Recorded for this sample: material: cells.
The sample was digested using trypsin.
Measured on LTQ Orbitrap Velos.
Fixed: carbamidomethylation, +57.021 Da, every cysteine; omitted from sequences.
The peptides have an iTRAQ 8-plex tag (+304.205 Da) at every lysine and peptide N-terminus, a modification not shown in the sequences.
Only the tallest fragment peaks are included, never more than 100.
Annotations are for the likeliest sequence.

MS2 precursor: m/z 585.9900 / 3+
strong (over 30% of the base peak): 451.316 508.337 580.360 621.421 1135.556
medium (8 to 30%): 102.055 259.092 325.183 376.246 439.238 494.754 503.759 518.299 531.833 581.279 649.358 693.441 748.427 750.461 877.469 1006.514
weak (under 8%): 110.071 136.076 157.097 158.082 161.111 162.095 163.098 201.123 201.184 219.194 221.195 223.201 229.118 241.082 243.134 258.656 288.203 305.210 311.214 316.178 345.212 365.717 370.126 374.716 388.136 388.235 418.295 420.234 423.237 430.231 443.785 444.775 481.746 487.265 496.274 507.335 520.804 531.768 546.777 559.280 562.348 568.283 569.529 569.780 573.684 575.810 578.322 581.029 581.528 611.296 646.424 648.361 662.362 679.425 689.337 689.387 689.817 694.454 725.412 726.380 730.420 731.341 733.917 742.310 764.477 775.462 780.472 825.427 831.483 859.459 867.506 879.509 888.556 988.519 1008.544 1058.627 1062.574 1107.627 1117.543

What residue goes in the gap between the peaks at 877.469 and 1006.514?
A difference of 129.045 is observed; it matches glutamate (E), residue mass 129.043.

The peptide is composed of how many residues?
Number of residues: 10.

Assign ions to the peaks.
- 451.316: y1
- 508.337: y2
- 621.421: y3
- 311.214: y3++
- 750.461: y4
- 879.509: y5
- 1008.544: y6
- 376.246: b1
- 578.322: b2
- 649.358: b3
- 748.427: b4
- 877.469: b5
- 1006.514: b6
- 1135.556: b7
- 730.420: b4-H2O
- 859.459: b5-H2O
- 1117.543: b7-H2O
- 201.123: internal VE-CO
- 229.118: internal VE
- 241.082: internal EE-H2O
- 243.134: internal EI
- 259.092: internal EE
- 370.126: internal EEE-H2O
- 388.136: internal EEE
- 102.055: E immonium
- 305.210: cleaved tag

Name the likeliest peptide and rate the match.
AW(ox)AVEEEIGK (confidence 90%)

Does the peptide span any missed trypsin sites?
There are none.

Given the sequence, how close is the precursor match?
The deviation from the calculated m/z of 585.9961 is -10.4 ppm.

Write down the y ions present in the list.
y1, y2, y3, y4, y5 and y6.